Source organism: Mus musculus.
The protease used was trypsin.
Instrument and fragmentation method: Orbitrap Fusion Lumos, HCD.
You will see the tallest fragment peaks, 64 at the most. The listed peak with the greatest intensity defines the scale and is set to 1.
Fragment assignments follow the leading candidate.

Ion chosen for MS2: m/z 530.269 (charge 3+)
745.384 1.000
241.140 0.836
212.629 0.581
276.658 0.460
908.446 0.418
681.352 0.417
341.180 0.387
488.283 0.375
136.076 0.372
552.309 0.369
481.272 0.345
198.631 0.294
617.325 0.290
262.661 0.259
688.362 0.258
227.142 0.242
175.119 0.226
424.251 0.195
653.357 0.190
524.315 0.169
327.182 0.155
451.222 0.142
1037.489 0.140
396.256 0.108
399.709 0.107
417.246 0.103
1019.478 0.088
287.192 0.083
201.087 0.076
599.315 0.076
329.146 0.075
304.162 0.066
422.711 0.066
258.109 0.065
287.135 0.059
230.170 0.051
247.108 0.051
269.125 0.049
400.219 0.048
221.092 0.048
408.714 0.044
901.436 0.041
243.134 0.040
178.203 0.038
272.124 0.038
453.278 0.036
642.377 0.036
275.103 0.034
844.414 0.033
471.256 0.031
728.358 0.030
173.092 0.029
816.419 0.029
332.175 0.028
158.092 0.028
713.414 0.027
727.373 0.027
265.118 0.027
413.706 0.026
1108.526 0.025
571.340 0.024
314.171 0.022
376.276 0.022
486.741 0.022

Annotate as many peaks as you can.
mz,ion
136.076,imm(Y)
158.092,y(1)-NH3+
173.092,int. AE-CO
175.119,y(1)+
201.087,int. AE
212.629,b(2)++
221.092,int. YG
230.170,cleaved tag
241.140,b(3)++
243.134,int. LE
258.109,int. GAE
272.124,int. AEA
276.658,b(4)++
287.135,y(2)-NH3+
287.192,b(1)+
304.162,y(2)+
314.171,int. EAL
329.146,int. GAEA
332.175,b(5)-H2O++
341.180,b(5)++
396.256,a(2)+
400.219,y(3)-NH3+
413.706,b(6)-H2O++
417.246,y(3)+
422.711,b(6)++
424.251,b(2)+
451.222,b(7)++
453.278,a(3)+
471.256,y(4)-NH3+
481.272,b(3)+
486.741,b(8)++
488.283,y(4)+
524.315,a(4)+
552.309,b(4)+
599.315,y(5)-H2O+
617.325,y(5)+
653.357,a(5)+
681.352,b(5)+
688.362,y(6)+
727.373,y(7)-H2O+
728.358,y(7)-NH3+
745.384,y(7)+
816.419,a(6)+
844.414,b(6)+
901.436,b(7)+
908.446,y(8)+
1019.478,y(9)-H2O+
1037.489,y(9)+
1108.526,y(10)+

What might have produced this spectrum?
[TMT6plex]-GHGAEYGAEALER
Reliability: firm, 99%

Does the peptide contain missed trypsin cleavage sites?
No.

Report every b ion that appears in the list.
b1, b2, b3, b4, b5, b6, b7 and b8.

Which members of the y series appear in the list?
y1, y2, y3, y4, y5, y6, y7, y8, y9 and y10.